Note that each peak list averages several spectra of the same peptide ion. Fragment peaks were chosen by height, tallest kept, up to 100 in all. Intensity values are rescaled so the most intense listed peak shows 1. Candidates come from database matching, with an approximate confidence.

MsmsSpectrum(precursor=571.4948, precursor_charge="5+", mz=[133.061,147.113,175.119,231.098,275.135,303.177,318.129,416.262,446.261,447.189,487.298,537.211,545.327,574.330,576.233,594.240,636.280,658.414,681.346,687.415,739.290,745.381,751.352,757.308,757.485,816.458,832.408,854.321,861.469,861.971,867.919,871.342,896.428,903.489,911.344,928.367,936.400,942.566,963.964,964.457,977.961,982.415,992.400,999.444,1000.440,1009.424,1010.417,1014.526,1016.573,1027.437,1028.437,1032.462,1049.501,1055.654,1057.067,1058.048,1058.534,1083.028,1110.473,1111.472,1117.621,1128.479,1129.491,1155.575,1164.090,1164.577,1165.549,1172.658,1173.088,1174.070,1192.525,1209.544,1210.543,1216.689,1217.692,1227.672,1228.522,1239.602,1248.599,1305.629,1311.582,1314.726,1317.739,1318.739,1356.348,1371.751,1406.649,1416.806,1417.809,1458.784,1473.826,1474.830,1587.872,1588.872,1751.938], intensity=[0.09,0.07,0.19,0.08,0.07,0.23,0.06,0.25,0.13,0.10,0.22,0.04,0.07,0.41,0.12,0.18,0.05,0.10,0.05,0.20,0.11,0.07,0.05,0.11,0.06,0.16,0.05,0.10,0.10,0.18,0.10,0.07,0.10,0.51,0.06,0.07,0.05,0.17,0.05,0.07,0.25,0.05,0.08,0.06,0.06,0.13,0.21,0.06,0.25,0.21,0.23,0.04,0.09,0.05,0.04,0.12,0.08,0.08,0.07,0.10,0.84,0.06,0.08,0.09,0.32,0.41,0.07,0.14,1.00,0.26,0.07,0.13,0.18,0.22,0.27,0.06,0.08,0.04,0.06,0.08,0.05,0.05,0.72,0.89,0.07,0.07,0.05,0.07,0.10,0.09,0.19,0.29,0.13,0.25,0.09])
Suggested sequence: M[Oxidation]FLKTESFEHNGVTVTLSELSALQR
Match confidence: very strong
Elemental formula: C125H201N33O41S | Intensity explained: 44% | Backbone bonds with an ion: 15 of 24
Fragment matches: 175.119 is y1 | 303.177 is y2 | 416.262 is y3 | 487.298 is y4 | 574.330 is y5 | 687.415 is y6 | 816.458 is y7 | 903.489 is y8 | 1016.573 is y9 | 1117.621 is y10 | 1216.689 is y11 | 1317.739 is y12 | 1416.806 is y13 | 1473.826 is y14 | 1587.872 is y15 | 318.129 is TES internal | 1217.692 is y11 iso1 | 1318.739 is y12 iso1 | 1417.809 is y13 iso1 | 1474.830 is y14 iso1 | 1588.872 is y15 iso1

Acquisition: The sample was taken from Escherichia coli. Fragmentation | HCD.